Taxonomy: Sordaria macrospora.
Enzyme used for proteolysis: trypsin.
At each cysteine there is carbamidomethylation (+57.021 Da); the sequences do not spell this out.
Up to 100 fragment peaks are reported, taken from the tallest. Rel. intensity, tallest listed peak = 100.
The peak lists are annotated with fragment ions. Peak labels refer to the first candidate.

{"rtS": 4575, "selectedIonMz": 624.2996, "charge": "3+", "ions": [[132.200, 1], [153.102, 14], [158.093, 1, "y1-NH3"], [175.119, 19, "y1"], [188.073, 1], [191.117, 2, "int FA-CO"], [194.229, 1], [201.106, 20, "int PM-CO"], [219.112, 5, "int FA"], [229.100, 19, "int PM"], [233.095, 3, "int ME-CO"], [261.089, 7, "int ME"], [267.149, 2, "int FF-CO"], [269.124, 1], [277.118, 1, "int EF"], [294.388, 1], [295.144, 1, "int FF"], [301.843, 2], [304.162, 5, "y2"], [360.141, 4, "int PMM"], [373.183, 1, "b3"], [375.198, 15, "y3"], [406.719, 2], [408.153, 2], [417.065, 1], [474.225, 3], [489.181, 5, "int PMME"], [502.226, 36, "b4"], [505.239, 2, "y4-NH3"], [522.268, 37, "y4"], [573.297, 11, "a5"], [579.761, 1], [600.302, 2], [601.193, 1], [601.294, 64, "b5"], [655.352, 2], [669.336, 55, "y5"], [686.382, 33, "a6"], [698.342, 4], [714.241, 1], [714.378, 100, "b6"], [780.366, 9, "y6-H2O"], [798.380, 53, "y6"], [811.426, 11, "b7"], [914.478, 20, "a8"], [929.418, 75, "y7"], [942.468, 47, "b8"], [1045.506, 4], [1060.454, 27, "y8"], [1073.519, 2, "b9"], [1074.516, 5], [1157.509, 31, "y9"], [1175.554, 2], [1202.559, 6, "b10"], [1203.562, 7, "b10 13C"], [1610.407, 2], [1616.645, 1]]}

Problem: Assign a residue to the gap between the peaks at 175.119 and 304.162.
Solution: Here the gap is 129.043, a match for glutamate (E) with its residue mass of 129.043.

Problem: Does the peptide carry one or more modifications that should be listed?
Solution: Negative.

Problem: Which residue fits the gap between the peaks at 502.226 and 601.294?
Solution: A residue mass of 99.068, that of valine (V), matches the observed gap of 99.068.

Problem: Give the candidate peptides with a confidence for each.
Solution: SREEVLPMMEFFAER [99%]